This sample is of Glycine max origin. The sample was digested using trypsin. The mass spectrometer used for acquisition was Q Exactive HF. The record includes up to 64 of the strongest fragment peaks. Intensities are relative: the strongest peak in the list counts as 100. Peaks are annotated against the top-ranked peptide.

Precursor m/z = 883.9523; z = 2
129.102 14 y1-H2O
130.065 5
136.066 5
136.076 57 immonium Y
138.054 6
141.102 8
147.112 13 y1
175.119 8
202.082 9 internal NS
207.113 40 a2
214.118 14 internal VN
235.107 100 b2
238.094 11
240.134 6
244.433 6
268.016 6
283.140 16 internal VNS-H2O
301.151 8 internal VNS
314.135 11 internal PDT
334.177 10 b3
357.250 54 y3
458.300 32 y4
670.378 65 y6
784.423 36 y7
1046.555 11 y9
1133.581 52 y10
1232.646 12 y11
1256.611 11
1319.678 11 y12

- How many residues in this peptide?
  16 residues in total.

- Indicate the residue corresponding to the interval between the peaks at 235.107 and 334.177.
  Gap of 99.070 observed, consistent with residue mass 99.068 for valine (V).

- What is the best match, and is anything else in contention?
  YAVNSVSYVNPDTPLK (prob. 99%)

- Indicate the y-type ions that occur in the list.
  y1, y3, y4, y6, y7, y9, y10, y11 and y12.

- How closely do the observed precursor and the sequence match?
  We calculate m/z 883.9516, so the error is +0.8 ppm.

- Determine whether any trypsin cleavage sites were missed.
  Zero.